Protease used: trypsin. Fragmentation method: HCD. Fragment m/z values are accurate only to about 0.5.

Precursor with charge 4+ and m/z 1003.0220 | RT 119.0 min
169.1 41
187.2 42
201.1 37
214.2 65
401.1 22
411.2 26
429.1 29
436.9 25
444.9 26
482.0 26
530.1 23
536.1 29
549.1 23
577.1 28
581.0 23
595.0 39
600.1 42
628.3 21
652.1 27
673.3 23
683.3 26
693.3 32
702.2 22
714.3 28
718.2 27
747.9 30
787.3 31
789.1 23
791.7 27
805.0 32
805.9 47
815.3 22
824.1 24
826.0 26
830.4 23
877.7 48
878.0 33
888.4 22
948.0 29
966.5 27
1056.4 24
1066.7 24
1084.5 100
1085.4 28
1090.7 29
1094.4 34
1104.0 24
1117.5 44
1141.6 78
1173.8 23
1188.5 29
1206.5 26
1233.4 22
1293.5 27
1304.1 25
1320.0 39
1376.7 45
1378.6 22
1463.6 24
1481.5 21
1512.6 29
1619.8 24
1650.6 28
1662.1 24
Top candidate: AISNNEADAVTLDGGLVYE(cam)AGLKPNNLKPVVAEFHGTK
Confidence: 0.10
Alternatives: AISNNEADAVTLD(cam)GGLVYEAGLKPNNLKPVVAEFHGTK (prob. 0.10); AISNNEADAVTLDGGLVYEAGLK(cam)PNNLKPVVAEFHGTK (prob. 0.10); (cam)-AISNNEADAVTLDGGLVYEAGLKPNNLKPVVAEFHGTK (prob. 0.05); none of these (prob. 0.65)
These differ only in where the modification sits.
Labelled peaks (best match): 444.9: y(8) 2+, 683.3: b(7)-NH3, 718.2: y(6), 815.3: b(8), 826.0: y(15) 2+, 888.4: y(8), 1066.7: y(10)-H2O, 1084.5: y(10), 1085.4: y(10) iso1, 1104.0: y(20) 2+ or y(31) 3+, 1320.0: y(24) 2+, 1463.6: b(28) 2+, 1512.6: y(28) 2+